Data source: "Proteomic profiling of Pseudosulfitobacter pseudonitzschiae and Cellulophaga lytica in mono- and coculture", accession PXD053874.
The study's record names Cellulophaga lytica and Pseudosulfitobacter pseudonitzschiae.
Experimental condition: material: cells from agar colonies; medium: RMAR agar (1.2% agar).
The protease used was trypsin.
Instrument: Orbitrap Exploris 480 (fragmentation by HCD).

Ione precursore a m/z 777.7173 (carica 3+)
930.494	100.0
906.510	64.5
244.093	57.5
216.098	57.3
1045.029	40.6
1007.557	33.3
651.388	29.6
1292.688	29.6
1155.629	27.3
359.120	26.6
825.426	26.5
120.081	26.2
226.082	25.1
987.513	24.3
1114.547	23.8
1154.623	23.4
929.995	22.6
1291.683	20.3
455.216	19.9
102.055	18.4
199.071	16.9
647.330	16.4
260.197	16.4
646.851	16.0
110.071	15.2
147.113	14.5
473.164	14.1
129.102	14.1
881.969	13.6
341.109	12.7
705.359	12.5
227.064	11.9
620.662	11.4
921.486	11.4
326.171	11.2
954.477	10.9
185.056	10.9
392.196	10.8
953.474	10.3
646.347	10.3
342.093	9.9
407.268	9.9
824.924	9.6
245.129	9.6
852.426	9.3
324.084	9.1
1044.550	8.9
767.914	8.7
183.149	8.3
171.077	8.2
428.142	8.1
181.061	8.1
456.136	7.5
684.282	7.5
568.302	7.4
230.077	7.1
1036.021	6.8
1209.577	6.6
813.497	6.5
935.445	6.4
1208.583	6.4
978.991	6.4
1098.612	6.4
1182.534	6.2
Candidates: {"NEDNPIDEIHFTPGTPFFLK": "99%"}
PTMs: none
Chemical formula: C108H155N25O33
Calculated monoisotopic mass: 2330.1219 Da
Share of listed intensity explained: 63%
Organism: Cellulophaga lytica
Specificity: one end was not made by the enzyme
Residues the ladder does not order: N1-E2, P5-I6, D7-I9, P13-T15, P16-F17
Assigned peaks:
906.510 → y8
244.093 → b2
216.098 → a2
1007.557 → y9
651.388 → y5
1292.688 → y11 isotope
1155.629 → y10 isotope
359.120 → b3
120.081 → immonium F
226.082 → b2-H2O
1154.623 → y10
929.995 → y16++
1291.683 → y11
455.216 → internal-PIDE
102.055 → immonium E
260.197 → y2
646.851 → y11++ isotope
110.071 → immonium H
147.113 → y1
473.164 → b4
129.102 → y1-H2O
341.109 → b3-H2O
705.359 → internal-PIDEIH
227.064 → b2-NH3
921.486 → y16-NH3++
326.171 → internal-PID
392.196 → internal-PFF
646.347 → y11++
342.093 → b3-NH3
407.268 → y3
824.924 → y14++
245.129 → internal-PF
456.136 → b4-NH3
568.302 → internal-PIDEI
230.077 → internal-DN
1036.021 → y18-NH3++